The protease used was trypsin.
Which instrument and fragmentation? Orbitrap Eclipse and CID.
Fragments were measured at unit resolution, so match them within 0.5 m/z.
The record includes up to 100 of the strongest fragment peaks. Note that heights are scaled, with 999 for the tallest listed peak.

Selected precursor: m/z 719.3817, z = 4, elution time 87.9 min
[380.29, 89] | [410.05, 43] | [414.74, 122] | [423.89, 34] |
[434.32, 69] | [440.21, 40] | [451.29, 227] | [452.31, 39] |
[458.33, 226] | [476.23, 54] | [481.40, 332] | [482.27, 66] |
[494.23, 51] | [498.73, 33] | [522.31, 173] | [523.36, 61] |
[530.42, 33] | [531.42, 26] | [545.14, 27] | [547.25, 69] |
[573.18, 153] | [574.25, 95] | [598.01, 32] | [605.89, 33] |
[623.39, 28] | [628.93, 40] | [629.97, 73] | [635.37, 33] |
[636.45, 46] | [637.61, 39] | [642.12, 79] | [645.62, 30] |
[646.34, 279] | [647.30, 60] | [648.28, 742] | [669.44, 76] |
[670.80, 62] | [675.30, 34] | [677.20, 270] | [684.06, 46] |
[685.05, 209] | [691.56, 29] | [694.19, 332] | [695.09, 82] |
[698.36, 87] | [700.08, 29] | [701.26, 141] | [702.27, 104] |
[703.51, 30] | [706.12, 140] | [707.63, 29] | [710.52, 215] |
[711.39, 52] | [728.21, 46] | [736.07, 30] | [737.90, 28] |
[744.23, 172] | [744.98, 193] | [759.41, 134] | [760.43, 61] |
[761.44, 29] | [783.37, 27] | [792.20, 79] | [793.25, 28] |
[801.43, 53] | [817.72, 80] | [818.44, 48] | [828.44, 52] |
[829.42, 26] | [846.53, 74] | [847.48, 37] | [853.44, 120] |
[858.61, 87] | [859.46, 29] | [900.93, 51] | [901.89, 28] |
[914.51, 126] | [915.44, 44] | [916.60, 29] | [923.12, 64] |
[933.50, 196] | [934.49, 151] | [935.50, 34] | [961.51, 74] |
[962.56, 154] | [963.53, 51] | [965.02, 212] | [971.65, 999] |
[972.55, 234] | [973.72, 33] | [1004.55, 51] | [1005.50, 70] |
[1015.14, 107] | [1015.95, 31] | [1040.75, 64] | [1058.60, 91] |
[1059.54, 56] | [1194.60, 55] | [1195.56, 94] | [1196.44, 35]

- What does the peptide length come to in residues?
  Its length is 19 residues.

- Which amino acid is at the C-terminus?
  R, that is, arginine.

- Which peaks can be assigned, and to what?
  744.23: y9++; 858.61: y11++ +DL; 971.65: y13++ +PE; 648.28: y13+++; 1015.14: y14++ +S; 677.20: y14+++; 1058.60: y15++ +S; 706.12: y15+++; 547.25: b2 +(+304.21)-EL; 646.34: b3 +V; 759.41: b4 +L; 846.53: b5 +S; 933.50: b6 +S; 694.19: b10++; 962.56: y13-H2O++; 647.30: b3 iso1; 760.43: b4 iso1; 847.48: b5 iso1

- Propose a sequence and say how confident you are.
  (+304.21)-ELVLSSPEDLTQDFEEMK(+304.21)R
Probability: 99%

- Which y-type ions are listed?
  y9, y11, y13, y14 and y15.

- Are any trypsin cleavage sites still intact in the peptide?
  Cleavage was missed after K18, for a total of 1.

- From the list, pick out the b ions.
  b2, b3, b4, b5, b6 and b10.

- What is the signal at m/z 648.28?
  Ion: y13+++. m/z: 648.28. Corresponds to the last 13 residues (PEDLTQDFEEMKR), charge 3+.